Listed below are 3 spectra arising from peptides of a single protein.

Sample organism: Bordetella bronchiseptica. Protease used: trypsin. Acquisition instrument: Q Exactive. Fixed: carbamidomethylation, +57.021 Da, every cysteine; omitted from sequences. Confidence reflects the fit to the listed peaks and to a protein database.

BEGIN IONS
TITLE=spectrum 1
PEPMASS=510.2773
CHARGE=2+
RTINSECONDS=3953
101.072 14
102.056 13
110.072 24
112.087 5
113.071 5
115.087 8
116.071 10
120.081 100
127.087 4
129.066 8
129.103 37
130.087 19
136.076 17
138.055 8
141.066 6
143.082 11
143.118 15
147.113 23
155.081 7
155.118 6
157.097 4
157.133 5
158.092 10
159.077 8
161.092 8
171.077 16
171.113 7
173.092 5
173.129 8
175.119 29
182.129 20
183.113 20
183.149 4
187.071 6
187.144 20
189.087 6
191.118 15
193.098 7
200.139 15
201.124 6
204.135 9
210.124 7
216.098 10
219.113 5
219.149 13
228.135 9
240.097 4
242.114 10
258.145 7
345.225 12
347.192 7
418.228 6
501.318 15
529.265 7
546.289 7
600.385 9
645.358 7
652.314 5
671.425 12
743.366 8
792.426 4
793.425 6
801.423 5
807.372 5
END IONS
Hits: {"QVFVQAAEK": "99%"}
Interpreted peaks: {"101.07": "a1", "102.06": "immonium E", "120.08": "immonium F", "129.10": "y1-H2O", "130.09": "y1-NH3", "147.11": "y1", "200.14": "a2", "210.12": "b2-H2O", "228.14": "b2", "258.15": "y2-H2O", "347.19": "y3", "418.23": "y4", "529.27": "y5-NH3", "546.29": "y5", "645.36": "y6", "792.43": "y7"}

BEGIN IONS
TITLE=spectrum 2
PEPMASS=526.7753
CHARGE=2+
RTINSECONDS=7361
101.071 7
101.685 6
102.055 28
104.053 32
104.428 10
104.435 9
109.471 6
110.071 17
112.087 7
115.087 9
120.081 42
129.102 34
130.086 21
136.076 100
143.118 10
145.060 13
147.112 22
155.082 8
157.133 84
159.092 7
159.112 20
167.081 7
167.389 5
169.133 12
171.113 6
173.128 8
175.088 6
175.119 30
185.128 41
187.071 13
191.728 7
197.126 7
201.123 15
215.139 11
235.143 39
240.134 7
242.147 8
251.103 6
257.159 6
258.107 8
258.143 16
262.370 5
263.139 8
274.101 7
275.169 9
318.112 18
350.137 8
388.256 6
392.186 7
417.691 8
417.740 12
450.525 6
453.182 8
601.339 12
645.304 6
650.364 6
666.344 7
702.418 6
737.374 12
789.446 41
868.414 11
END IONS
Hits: {"ALMADYLQK": "99%"}
Interpreted peaks: {"101.07": "immonium Q", "104.05": "immonium M", "129.10": "y1-H2O", "130.09": "y1-NH3", "136.08": "immonium Y", "147.11": "y1", "157.13": "a2", "185.13": "b2", "257.16": "y2-H2O", "258.14": "y2-NH3", "275.17": "y2", "318.11": "int(MAD)", "350.14": "int(ADY)", "388.26": "y3", "666.34": "y5", "737.37": "y6", "868.41": "y7"}

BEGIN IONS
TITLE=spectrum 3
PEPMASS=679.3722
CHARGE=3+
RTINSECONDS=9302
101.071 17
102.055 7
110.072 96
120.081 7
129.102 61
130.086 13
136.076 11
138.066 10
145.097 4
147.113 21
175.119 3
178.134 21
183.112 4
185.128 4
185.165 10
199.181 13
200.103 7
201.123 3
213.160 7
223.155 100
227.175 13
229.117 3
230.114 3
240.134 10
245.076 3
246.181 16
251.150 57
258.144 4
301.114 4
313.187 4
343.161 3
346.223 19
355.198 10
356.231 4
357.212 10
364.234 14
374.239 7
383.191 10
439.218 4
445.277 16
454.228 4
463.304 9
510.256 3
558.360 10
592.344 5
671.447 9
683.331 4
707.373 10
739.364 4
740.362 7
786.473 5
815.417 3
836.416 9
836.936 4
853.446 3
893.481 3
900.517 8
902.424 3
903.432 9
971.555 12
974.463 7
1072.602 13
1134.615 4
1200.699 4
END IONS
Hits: {"HILVEDEKTANDLLAQVK": "99%"}
Interpreted peaks: {"101.07": "immonium Q", "102.06": "immonium E", "110.07": "immonium H", "129.10": "y1-H2O", "130.09": "y1-NH3", "147.11": "y1", "185.13": "int(LA)", "185.17": "int(LV-CO)", "199.18": "int(IL-CO)", "200.10": "int(AQ)", "201.12": "int(VE-CO)", "213.16": "int(LV)", "223.16": "a2", "227.18": "int(IL)", "229.12": "int(VE)", "240.13": "int(EK-H2O)", "245.08": "int(ED)", "246.18": "y2", "251.15": "b2", "258.14": "int(EK)", "301.11": "int(AND)", "313.19": "int(LAQ)", "343.16": "int(NDL)", "346.22": "b3-H2O", "356.23": "y3-H2O", "357.21": "y3-NH3", "364.23": "b3", "374.24": "y3", "445.28": "y4", "463.30": "b4", "558.36": "y5", "592.34": "b5", "671.45": "y6", "683.33": "b12(2+)", "707.37": "b6", "786.47": "y7", "836.42": "b7", "836.94": "y15(2+)", "893.48": "y16(2+)", "900.52": "y8", "971.56": "y9", "1072.60": "y10", "1200.70": "y11"}

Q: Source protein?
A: Probable parvulin-type peptidyl-prolyl cis-trans isomerase (BB3803, Q7WCX5).

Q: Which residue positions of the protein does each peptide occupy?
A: QVFVQAAEK (65-73), ALMADYLQK (97-105), HILVEDEKTANDLLAQVK (134-151).

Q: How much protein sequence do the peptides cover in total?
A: 36 out of 258 residues (14%).